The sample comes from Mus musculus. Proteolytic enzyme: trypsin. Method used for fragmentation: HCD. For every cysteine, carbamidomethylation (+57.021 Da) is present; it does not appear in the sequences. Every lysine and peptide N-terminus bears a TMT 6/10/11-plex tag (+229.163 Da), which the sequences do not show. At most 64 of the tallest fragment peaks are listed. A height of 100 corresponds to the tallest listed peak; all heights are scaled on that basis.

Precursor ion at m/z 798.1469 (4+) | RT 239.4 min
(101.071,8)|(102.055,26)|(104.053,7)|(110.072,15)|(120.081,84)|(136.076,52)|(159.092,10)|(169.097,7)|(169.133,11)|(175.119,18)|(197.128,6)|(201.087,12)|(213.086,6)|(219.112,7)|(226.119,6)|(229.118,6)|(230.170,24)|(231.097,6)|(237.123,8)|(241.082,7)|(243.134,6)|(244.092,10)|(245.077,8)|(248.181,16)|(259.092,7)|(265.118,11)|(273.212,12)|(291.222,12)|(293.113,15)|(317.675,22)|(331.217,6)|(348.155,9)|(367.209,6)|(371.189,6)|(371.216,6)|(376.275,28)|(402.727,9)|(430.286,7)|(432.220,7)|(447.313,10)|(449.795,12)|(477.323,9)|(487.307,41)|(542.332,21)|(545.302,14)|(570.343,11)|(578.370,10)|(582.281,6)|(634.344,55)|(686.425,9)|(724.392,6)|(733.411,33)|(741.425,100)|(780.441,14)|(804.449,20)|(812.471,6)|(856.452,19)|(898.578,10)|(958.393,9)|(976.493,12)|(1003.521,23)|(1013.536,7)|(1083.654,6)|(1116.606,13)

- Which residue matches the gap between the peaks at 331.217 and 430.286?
  They sit 99.069 apart, and that matches valine (V) (residue mass 99.068).

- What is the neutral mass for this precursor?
  First m/z − 1.00728, then × 4: 3188.558 Da.

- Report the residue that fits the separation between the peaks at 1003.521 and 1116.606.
  With a residue mass of 113.084, leucine or isoleucine (L/I) matches the gap of 113.085.

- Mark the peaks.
  175.119 y1+ +R, 432.220 y3+ +QE, 545.302 y4+ +I, 741.425 y6+ +PV, 371.216 y6++, 856.452 y7+ +D, 1003.521 y8+ +F, 1116.606 y9+ +L, 331.217 b1+ +T, 430.286 b2+ +V, 487.307 b3+ +G, 634.344 b4+ +M(+15.99), 733.411 b5+ +V, 804.449 b6+ +A, 976.493 b8+ +GD, 724.392 y6-NH3+, 570.343 b4-CH4SO+, 169.133 internal PV-CO, 197.128 internal PV, 201.087 internal AE, 213.086 internal DP, 219.112 internal FA, 229.118 internal EV, 231.097 internal ET, 237.123 internal TY-CO, 241.082 internal EE-H2O, 243.134 internal EL, 244.092 internal AGD, 245.077 internal DE, 259.092 internal EE, 265.118 internal TY, 293.113 internal YE, 348.155 internal FAE, 101.071 Imm-Q, 102.055 Imm-E, 104.053 Imm-M, 120.081 Imm-F, 136.076 Imm-Y, 230.170 whole tag

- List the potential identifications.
  TVGM(+15.99)VAGDEETYEVFAELFDPVIQER - 99%

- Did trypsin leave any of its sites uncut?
  Count: 0.

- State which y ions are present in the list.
  y1, y3, y4, y6, y7, y8 and y9.